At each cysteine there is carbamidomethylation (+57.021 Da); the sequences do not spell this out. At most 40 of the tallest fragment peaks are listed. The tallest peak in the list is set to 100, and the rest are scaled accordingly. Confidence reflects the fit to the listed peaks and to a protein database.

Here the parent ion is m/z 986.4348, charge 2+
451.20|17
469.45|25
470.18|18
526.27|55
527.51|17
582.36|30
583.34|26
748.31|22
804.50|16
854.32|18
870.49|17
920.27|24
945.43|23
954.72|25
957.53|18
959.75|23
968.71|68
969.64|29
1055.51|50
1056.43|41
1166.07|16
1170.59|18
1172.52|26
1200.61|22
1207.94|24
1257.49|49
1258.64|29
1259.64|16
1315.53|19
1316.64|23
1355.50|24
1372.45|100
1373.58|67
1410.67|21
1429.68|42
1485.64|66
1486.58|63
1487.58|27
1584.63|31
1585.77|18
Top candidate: no confident match

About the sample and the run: The sample derives from Mus musculus. Sample details: material: bone marrow-derived macrophages; extract: antibody immunoprecipitate, in-gel trypsin/LysC digest. Digest: trypsin. The data come from Q Exactive. Fragment tolerance: 0.5 m/z.